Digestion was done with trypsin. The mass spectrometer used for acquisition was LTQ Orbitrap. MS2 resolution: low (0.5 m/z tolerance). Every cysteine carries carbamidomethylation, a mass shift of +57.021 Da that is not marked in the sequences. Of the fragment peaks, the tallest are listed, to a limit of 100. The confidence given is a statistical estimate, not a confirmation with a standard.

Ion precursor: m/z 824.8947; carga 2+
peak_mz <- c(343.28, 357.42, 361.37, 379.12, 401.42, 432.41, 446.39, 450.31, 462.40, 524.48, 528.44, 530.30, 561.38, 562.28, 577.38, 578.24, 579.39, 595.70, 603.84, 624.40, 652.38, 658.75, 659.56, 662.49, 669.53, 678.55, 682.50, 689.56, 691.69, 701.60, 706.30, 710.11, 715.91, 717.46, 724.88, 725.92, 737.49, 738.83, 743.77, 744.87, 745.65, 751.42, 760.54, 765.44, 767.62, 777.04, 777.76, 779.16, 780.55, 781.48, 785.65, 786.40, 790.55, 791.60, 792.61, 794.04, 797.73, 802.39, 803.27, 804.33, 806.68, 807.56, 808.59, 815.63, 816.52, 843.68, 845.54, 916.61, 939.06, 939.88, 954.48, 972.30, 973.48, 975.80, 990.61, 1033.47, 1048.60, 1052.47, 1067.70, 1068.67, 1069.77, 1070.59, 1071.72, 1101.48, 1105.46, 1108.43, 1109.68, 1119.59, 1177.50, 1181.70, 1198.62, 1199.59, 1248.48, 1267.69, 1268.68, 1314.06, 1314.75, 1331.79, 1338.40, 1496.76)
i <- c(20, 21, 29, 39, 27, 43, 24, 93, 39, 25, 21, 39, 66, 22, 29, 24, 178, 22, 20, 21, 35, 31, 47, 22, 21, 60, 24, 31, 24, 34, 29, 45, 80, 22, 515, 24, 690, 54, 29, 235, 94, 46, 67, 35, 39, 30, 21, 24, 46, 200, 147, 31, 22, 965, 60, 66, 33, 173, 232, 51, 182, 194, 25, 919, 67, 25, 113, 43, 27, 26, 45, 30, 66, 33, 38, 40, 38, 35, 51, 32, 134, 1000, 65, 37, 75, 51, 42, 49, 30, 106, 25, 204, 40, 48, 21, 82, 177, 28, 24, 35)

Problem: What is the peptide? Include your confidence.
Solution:
1) AEK[Label:13C(6)]DEPGAWEETFK[Label:13C(6)] (prob. 0.99)

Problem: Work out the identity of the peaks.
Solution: y9 at 1070.59, precursor-H2O 2+ at 815.63, y12 2+ at 724.88, y10 at 1199.59, b5 at 579.39, y11 at 1314.75, y6 at 845.54, y10-H2O at 1181.70, b4 at 450.31, y12-H2O 2+ at 715.91, b5-H2O at 561.38, y9 isotope at 1071.72, b10 at 1119.59, y7 at 916.61, y4 at 530.30, b9 at 990.61, b10-H2O at 1101.48, b13 at 1496.76, b8-H2O at 786.40, y3 at 401.42

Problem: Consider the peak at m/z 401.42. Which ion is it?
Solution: Assignment for m/z 401.42: y3, i.e. the last 3 residues (TFK), charge 1+.

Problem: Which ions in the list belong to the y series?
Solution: y3, y4, y6, y7, y9, y10, y11 and y12.

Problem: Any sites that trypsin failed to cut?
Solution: Missed cleavages: none.